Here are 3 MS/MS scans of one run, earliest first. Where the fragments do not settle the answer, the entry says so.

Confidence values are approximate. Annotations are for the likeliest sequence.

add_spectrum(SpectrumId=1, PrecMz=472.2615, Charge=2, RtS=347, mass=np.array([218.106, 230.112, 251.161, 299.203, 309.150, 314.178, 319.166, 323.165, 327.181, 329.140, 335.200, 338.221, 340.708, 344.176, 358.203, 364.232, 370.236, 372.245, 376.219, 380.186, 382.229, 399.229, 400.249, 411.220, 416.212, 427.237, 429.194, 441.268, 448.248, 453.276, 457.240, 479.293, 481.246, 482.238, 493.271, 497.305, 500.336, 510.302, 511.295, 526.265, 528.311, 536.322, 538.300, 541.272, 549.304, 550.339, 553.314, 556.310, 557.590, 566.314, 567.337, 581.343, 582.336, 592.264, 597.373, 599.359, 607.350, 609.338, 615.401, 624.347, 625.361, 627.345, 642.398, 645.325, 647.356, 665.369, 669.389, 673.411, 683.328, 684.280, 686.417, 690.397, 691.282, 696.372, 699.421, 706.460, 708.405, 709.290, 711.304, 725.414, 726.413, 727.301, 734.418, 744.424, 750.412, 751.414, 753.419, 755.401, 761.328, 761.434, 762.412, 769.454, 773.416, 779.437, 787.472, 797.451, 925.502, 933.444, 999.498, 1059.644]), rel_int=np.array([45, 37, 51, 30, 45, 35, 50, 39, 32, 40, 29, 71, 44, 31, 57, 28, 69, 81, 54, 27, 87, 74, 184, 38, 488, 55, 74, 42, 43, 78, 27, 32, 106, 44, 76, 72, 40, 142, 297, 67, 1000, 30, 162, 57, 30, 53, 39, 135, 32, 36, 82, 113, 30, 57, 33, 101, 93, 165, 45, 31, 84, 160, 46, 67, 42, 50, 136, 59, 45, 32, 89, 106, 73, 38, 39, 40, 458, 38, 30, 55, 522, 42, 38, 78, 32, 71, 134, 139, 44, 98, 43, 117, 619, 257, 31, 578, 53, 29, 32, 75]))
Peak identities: 319.166 (y3), 416.212 (y4), 645.325 (y6), 773.416 (y7), 299.203 (b3), 400.249 (b4), 528.311 (b5), 625.361 (b6), 726.413 (b7), 797.451 (b8), 399.229 (b8 2+), 526.265 (y5-H2O), 755.401 (y7-H2O), 510.302 (b5-H2O), 511.295 (b5-NH3), 607.350 (b6-H2O), 708.405 (b7-H2O), 779.437 (b8-H2O), 597.373 (a6), 769.454 (a8), 230.112 (internal-TQ)
Rank 1: GLKTQPTAQ, very high

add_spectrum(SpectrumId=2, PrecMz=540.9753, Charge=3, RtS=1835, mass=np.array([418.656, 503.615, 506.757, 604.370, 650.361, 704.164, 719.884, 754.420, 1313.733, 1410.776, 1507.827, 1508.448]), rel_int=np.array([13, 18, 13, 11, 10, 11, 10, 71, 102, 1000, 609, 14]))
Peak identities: none
Rank 1: unidentified

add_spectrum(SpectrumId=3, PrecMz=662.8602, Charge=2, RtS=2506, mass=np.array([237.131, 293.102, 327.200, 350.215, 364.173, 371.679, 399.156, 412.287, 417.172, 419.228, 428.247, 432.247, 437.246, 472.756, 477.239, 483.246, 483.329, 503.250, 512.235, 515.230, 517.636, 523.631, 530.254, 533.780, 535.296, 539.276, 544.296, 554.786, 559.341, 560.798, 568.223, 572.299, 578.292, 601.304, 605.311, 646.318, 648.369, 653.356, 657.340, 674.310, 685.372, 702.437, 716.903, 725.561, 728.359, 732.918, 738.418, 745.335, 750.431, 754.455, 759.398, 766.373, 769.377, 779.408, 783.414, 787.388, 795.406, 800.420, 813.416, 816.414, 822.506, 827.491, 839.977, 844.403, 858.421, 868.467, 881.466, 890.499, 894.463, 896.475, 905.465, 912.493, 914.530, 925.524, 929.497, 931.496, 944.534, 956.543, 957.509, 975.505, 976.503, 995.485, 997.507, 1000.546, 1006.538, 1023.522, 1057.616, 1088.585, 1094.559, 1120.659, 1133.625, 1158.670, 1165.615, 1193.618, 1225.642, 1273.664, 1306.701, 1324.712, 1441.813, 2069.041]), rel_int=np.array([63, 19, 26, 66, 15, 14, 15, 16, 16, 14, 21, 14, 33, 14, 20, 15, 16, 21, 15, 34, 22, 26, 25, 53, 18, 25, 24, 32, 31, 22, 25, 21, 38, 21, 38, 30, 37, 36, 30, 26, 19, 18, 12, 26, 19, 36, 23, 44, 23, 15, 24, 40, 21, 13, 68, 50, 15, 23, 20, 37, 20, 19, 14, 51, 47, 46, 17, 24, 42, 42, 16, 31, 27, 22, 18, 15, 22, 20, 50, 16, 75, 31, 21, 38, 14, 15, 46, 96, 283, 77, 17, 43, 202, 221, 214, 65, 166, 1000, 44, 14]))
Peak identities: 559.341 (y5), 975.505 (y9), 1088.585 (y10), 1225.642 (y11), 237.131 (b2), 350.215 (b3), 437.246 (b4), 766.373 (b7), 894.463 (b8), 1023.522 (b9), 1094.559 (b10), 1193.618 (b11), 503.250 (b9-H2O 2+), 1165.615 (a11), 1324.712 (precursor), 428.247 (internal-KEAV)
Rank 1: VHLSAEEKEAVL, very high

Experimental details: Species sampled: Sus scrofa domesticus. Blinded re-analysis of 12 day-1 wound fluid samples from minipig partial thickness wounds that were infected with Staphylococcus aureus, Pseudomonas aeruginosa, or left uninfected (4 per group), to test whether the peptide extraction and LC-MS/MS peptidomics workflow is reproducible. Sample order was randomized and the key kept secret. Sample details: material: wound fluid from dressing; time: 24 hours post infection (day 1); extract: endogenous peptides (30 kDa filtrate). Protease for the digest: trypsin. Tandem mass spectra were obtained on timsTOF HT.